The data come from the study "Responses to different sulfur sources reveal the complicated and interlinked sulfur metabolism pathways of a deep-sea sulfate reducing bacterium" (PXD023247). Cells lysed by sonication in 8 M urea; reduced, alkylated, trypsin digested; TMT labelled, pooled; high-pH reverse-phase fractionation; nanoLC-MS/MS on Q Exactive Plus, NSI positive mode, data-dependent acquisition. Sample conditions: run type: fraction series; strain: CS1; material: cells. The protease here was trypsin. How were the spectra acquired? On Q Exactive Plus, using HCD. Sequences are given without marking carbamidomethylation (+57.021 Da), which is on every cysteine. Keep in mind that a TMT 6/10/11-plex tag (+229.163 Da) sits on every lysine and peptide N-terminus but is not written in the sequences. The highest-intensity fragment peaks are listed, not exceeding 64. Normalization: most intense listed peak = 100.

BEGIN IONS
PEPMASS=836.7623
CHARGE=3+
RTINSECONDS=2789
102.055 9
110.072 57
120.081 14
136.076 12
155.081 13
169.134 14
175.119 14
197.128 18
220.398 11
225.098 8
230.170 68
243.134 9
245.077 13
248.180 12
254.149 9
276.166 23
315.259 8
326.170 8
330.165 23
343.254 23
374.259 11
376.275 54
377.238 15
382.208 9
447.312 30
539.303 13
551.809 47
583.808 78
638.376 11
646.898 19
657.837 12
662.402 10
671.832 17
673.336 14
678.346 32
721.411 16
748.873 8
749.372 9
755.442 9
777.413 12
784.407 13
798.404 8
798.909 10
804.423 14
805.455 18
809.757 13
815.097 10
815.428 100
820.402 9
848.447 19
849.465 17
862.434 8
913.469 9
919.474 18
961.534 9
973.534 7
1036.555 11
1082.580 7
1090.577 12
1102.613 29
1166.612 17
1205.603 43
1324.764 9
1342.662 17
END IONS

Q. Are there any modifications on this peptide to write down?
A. Yes: oxidation on M14 and dioxidation on M16.

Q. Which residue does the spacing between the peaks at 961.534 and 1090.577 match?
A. Between the peaks lies a gap of 129.043, matching glutamate (E), for which the residue mass is 129.043.

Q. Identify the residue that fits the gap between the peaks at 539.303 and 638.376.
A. Gap of 99.073 observed, consistent with residue mass 99.068 for valine (V).

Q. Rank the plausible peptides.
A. FWDVALEDHPGVQM(+15.99)VM(+31.99)K (90%)

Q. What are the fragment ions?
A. 376.275: y1, 539.303: y2, 638.376: y3, 913.469: y5, 1166.612: y8, 583.808: y8(2+), 377.238: b1, 678.346: b3, 777.413: b4, 848.447: b5, 961.534: b6, 1090.577: b7, 1205.603: b8, 1342.662: b9, 671.832: b9(2+), 748.873: b11(2+), 798.404: b12(2+), 862.434: b13(2+), 721.411: y4-CH4SO, 849.465: y5-CH4SO, 1102.613: y8-CH4SO, 551.809: y8-CH4SO(2+), 815.428: parent-CH4SO(3+), 254.149: int PGV, 382.208: int PGVQ, 102.055: imm. E, 110.072: imm. H, 120.081: imm. F, 230.170: intact tag, 749.372: b11(2+) isotope, 798.909: b12(2+) isotope

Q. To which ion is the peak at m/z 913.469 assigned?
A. Peak at m/z 913.469, assigned y5: the last 5 residues (QMVMK), charge 1+.

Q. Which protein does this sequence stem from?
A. sulfate adenylyltransferase (sat, A0A6P1ZKR7), residues 144 to 160.

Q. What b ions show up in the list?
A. b1, b3, b4, b5, b6, b7, b8, b9, b11, b12 and b13.

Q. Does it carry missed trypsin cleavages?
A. None present.